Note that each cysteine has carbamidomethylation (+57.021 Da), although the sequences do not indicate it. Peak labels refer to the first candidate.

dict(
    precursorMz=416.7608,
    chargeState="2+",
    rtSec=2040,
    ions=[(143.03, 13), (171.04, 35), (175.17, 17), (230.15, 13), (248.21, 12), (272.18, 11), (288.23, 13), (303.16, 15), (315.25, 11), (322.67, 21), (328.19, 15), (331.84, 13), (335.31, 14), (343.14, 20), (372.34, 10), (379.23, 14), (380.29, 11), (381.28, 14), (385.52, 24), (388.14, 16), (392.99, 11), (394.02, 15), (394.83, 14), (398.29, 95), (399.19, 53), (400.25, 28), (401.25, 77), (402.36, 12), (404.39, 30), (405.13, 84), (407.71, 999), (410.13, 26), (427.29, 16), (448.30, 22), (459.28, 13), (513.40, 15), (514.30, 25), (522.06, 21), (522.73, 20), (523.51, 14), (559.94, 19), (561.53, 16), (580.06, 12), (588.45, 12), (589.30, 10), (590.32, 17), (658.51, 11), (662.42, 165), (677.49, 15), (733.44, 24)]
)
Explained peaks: 448.30 -> y4 | 662.42 -> y6 +TL | 733.44 -> y7 +A | 171.04 -> b2 +VA | 407.71 -> prec-H2O++
Match: VATLLSTK [confident, 99%]
Mods: none
Theoretical neutral mass: 831.5066 Da
Precursor mass error: +0.6 ppm
Matched intensity: 56%
Bond coverage: 3 of 7
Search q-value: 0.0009
From protein: Membrane-associated protein TcaA (tcaA, A6QJJ7)
Protein positions: 95-102
Stretches of unproven order: T3-L4, L5-K8

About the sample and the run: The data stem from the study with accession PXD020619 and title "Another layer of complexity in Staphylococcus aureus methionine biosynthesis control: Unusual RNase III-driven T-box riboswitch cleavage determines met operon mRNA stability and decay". The biological material was derived from Staphylococcus aureus subsp. aureus str. Newman. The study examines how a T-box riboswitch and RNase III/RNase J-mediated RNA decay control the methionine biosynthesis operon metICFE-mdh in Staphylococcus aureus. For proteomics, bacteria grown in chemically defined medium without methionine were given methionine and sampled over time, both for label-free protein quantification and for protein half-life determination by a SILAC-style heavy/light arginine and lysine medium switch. Sample conditions: strain: Newman; material: cells; medium: chemically defined medium without methionine; treatment: methionine addition after methionine deprivation; dose: 10 mM methionine; time: 240 min after methionine addition; method: Orbitrap Elite, label-free. Proteolysis was carried out with trypsin. The peptide ions were fragmented by CID. Fragment m/z values are accurate only to about 0.5.